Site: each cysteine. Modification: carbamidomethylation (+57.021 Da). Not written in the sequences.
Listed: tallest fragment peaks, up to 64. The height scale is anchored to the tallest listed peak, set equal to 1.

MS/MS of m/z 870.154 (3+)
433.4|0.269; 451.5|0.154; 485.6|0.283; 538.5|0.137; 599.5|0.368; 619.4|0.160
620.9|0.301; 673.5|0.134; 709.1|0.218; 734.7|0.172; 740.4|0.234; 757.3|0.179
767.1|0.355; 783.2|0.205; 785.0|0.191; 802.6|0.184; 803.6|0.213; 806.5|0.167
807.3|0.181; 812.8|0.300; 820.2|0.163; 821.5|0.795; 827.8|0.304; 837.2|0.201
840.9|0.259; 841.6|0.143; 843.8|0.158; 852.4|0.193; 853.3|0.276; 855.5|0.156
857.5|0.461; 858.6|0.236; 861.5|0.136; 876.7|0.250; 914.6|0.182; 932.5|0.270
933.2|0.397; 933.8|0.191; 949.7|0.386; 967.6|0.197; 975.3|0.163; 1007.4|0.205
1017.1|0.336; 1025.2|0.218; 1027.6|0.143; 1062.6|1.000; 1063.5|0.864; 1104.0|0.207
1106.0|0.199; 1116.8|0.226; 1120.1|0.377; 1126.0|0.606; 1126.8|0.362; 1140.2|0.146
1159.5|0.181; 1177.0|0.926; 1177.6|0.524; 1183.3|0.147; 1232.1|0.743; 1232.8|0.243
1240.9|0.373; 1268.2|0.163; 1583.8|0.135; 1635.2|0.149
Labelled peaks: y9 at 857.5, y12++ at 599.5, y20++ at 949.7, y22++ at 1062.6, y22+++ at 709.1, y23++ at 1120.1, y25++ at 1177.0, y26++ at 1240.9, y26+++ at 827.8, b18++ at 876.7, b19++ at 933.2, b24++ at 1126.0, b26++ at 1232.1, b20-H2O++ at 967.6, b24-H2O++ at 1116.8, y9 M+1 at 858.6
Peptide: KQGGNPEAVSSAVADRLAISVGAALVK [0.90]
Modifications: none | Theoretical neutral mass: 2607.4344 Da | Bonds covered: 10 of 26 | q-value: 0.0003 | Precursor neutral mass: 2607.440 Da

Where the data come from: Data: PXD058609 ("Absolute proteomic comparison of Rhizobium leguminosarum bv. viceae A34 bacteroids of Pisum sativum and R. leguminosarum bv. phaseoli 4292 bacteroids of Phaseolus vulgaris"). Recorded for this sample: material: root nodule bacteroids. Proteolytic enzyme: trypsin. These are CID spectra acquired on LTQ Orbitrap. Fragments were measured at unit resolution, so match them within 0.5 m/z.